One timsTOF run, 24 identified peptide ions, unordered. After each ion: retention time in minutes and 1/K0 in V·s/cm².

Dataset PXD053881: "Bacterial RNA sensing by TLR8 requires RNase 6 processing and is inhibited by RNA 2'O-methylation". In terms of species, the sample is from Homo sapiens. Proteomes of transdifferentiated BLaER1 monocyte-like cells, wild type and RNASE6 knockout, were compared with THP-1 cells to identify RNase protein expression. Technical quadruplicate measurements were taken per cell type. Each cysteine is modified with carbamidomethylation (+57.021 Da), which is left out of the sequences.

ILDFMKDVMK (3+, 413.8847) RT 71.2 min; 1/K0 = 0.749
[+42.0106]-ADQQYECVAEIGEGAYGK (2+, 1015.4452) RT 60.8 min; 1/K0 = 1.134
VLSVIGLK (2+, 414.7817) RT 49.7 min; 1/K0 = 0.782
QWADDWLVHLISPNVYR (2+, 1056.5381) RT 89.9 min; 1/K0 = 1.240
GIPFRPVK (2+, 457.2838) RT 21.5 min; 1/K0 = 0.800
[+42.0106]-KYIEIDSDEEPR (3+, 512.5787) RT 37.0 min; 1/K0 = 0.729
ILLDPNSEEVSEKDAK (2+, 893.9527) RT 34.4 min; 1/K0 = 1.109
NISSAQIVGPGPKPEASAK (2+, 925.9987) RT 27.3 min; 1/K0 = 1.142
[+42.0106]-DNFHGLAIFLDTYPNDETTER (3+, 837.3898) RT 86.2 min; 1/K0 = 0.958
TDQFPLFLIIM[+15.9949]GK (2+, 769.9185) RT 90.6 min; 1/K0 = 1.016
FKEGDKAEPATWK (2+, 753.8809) RT 13.0 min; 1/K0 = 1.001
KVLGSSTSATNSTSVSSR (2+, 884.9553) RT 9.0 min; 1/K0 = 1.083
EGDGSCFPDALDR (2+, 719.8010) RT 43.3 min; 1/K0 = 0.976
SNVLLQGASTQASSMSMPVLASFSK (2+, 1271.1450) RT 84.8 min; 1/K0 = 1.364
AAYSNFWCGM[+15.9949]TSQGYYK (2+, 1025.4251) RT 60.2 min; 1/K0 = 1.144
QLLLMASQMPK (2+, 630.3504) RT 73.1 min; 1/K0 = 0.917
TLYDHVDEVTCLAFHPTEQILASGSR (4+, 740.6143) RT 79.0 min; 1/K0 = 0.953
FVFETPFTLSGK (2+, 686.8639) RT 81.5 min; 1/K0 = 0.969
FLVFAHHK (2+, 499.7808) RT 16.0 min; 1/K0 = 0.860
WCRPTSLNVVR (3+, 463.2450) RT 34.9 min; 1/K0 = 0.805
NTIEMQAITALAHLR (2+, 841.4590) RT 81.4 min; 1/K0 = 1.151
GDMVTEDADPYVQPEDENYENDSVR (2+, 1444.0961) RT 58.2 min; 1/K0 = 1.398
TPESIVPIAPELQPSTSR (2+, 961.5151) RT 69.5 min; 1/K0 = 1.131
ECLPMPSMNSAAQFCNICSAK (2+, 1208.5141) RT 73.0 min; 1/K0 = 1.273